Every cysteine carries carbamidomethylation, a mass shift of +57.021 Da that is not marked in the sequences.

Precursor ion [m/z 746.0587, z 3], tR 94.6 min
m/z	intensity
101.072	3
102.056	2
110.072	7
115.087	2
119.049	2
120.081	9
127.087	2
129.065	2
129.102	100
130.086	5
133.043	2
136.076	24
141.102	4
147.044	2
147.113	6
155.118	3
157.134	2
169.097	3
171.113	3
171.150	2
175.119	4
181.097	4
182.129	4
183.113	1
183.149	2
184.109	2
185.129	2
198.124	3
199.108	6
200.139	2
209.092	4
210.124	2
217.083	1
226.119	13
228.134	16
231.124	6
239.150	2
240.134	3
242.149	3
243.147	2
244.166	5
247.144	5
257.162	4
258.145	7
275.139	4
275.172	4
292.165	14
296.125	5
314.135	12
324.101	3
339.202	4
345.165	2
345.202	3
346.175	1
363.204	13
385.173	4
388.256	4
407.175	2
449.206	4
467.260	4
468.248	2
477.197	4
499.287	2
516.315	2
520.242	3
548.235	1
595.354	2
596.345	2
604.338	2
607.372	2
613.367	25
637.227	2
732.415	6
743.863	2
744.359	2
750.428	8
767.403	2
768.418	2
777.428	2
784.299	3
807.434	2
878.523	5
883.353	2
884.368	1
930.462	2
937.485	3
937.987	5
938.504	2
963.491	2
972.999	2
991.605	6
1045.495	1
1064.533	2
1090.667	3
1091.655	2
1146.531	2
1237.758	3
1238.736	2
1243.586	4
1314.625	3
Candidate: YKAPTDYCFVLKHPQIQK
Certainty: 99%
Mods: only the fixed ones | Molecular formula: C104H158N26O27S | Calculated mass: 2235.1510 Da | Precursor error: +1.4 ppm | Bonds covered: 11 of 17 | Taxon: Homo sapiens | Precursor neutral mass: 2235.154 Da | Order not shown by the fragments: Y1-K2, P4-F9
Fragment matches: immonium Q (101.072) | immonium H (110.072) | immonium F (120.081) | y1-H2O (129.102) | y1-NH3 (130.086) | immonium C(cam) (133.043) | immonium Y (136.076) | y1 (147.113) | y2-H2O (257.162) | y2-NH3 (258.145) | b2-NH3 (275.139) | y2 (275.172) | b2 (292.165) | PTD-H2O internal (296.125) | PTD internal (314.135) | PQI internal (339.202) | b3-NH3 (346.175) | b3 (363.204) | APTD internal (385.173) | y3 (388.256) | CFV internal (407.175) | PQIQ internal (467.260) | PTDY internal (477.197) | y4-NH3 (499.287) | y4 (516.315) | y5-NH3 (596.345) | y5 (613.367) | PTDYC internal (637.227) | y6 (750.428) | PTDYCF internal (784.299) | y7 (878.523) | y15^2+ (937.485) | y15^2+ iso1 (937.987) | y16^2+ (972.999) | y8 (991.605) | y9 (1090.667)

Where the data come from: The sample under study is from Homo sapiens. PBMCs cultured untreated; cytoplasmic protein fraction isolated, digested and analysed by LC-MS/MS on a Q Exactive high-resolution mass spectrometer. Recorded for this sample: material: peripheral blood mononuclear cells; treatment: untreated control; extract: cytoplasmic proteins; method: LC-MS/MS, Q Exactive. The peptides come from proteins digested with trypsin. Peptide fragmentation: HCD.